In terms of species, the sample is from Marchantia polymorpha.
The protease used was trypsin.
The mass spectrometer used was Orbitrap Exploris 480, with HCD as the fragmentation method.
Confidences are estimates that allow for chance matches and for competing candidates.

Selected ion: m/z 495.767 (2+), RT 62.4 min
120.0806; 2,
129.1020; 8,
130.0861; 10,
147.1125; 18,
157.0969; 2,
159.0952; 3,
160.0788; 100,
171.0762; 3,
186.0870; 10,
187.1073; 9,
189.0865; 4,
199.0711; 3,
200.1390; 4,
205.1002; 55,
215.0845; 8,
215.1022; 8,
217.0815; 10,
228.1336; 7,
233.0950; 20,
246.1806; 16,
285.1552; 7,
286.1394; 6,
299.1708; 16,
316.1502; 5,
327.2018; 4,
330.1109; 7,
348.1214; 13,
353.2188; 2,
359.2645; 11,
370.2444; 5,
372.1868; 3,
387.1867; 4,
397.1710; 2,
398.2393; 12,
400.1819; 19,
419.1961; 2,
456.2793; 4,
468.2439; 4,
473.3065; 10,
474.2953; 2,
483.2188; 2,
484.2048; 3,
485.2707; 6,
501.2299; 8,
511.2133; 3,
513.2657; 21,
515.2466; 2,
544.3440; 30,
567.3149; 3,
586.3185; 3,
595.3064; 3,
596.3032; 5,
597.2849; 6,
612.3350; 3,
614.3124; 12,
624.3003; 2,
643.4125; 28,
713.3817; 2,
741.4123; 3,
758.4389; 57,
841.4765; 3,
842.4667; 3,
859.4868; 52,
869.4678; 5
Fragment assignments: 147.11 = y1+, 246.18 = y2+, 359.26 = y3+, 473.31 = y4+, 544.34 = y5+, 643.41 = y6+, 758.44 = y7+, 859.49 = y8+, 233.10 = b2+, 348.12 = b3+, 129.10 = y1-H2O+, 130.09 = y1-NH3+, 456.28 = y4-NH3+, 741.41 = y7-NH3+, 841.48 = y8-H2O+, 842.47 = y8-NH3+, 215.08 = b2-H2O+, 330.11 = b3-H2O+, 205.10 = a2+, 186.09 = int. AN, 187.11 = int. DV-CO, 189.09 = int. TD-CO, 199.07 = int. TD-H2O, 200.14 = int. NL-CO, 215.10 = int. DV, 217.08 = int. TD, 228.13 = int. NL, 285.16 = int. VAN, 286.14 = int. DVA, 299.17 = int. ANL, 316.15 = int. TDV, 327.20 = int. NLV, 387.19 = int. TDVA, 398.24 = int. VANL, 400.18 = int. DVAN
Shortlist:
1. MTDVANLVK: confident
Molecular formula: C42H75N11O14S
Theoretical neutral mass: 989.5216 Da
Matched intensity: 69%
Bond coverage: 8 of 8
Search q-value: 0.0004
Protein: Biotin carboxyl carrier protein of acetyl-CoA carboxylase (AXG93_3932s1090, A0A176VKB0)
Protein's organism: Marchantia polymorpha
Neutral mass: 989.519 Da
Order not shown by the fragments: none